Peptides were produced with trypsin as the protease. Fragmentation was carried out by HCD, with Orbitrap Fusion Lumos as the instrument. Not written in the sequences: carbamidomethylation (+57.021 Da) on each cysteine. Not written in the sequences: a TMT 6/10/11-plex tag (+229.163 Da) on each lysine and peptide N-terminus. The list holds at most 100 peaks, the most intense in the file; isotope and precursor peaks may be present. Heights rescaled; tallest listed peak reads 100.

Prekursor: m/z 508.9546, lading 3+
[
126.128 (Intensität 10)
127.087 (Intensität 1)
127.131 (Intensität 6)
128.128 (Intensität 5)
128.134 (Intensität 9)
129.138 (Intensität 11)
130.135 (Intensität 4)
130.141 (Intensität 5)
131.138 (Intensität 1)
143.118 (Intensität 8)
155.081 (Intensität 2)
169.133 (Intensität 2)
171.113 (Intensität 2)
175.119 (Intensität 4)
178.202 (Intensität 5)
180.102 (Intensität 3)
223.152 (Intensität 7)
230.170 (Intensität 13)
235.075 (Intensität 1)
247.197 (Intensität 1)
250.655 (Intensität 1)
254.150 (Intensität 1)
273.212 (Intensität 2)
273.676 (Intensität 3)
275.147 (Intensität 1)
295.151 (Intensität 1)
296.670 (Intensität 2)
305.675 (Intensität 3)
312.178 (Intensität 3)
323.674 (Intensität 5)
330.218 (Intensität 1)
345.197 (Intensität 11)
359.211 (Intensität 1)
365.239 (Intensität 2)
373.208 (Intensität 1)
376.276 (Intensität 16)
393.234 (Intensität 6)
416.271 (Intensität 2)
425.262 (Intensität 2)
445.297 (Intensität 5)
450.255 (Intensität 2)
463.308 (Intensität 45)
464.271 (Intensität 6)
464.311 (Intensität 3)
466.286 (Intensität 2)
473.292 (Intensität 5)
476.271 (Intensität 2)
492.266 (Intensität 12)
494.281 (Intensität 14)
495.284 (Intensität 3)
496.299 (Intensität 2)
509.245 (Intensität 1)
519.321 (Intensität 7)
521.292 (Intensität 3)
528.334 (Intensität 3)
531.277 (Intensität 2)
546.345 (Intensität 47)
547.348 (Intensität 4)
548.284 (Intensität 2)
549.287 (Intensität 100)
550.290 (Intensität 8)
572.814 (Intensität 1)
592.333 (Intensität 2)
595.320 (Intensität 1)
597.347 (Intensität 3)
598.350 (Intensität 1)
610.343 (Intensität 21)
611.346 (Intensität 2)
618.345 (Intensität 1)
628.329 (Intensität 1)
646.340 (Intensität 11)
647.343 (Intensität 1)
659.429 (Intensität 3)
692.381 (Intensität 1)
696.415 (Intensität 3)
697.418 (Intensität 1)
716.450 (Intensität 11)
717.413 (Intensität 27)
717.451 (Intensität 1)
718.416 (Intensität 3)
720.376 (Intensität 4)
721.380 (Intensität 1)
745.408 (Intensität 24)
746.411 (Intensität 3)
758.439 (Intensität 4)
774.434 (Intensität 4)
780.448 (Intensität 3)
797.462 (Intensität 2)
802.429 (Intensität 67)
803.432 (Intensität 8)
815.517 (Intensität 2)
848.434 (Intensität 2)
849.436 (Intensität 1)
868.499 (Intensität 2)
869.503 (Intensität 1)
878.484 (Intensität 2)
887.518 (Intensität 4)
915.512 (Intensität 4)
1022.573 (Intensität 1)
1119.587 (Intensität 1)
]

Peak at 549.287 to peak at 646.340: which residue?
The residue matching the gap of 97.053 is proline (P), residue mass 97.053.

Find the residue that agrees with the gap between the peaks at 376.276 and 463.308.
Taking the difference yields 87.032, in agreement with serine (S), residue mass 87.032.

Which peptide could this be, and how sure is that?
DFGPVGIM[+15.9949]SK (confident, 99%)

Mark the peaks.
reporter ion (126.128), internal GP-CO (127.087), reporter ion (127.131), reporter ion (128.128), reporter ion (128.134), reporter ion (129.138), reporter ion (130.135), reporter ion (130.141), reporter ion (131.138), internal GI-CO (143.118), internal GP (155.081), internal GI (171.113), y2-H2O(2+) (223.152), tag ion (230.170), internal M[+15.9949]S (235.075), internal GPV (254.150), y3-CH4SO(2+) (273.676), y3-H2O(2+) (296.670), y3(2+) (305.675), b1 (345.197), y1 (376.276), y2-H2O (445.297), y2 (463.308), a2 (464.271), y2 M+1 (464.311), b2 (492.266), a3 (521.292), b3-H2O (531.277), y3-CH4SO (546.345), y3-CH4SO M+1 (547.348), b3 (549.287), b3 M+1 (550.290), y3-H2O (592.333), y3 (610.343), y3 M+1 (611.346), a4 (618.345), b4-H2O (628.329), b4 (646.340), b4 M+1 (647.343), y4-CH4SO (659.429), y5-CH4SO (716.450), a5 (717.413), y5-CH4SO M+1 (717.451), a5 M+1 (718.416), b5 (745.408), b5 M+1 (746.411), a6 (774.434), y5 (780.448), b6 (802.429), b6 M+1 (803.432), y6-CH4SO (815.517), a7 (887.518), b7 (915.512)

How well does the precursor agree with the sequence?
Expected m/z 508.9547; deviation -0.2 ppm.

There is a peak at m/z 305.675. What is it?
The identity of the m/z 305.675 peak is y3(2+): the last 3 residues (MSK), charge 2+.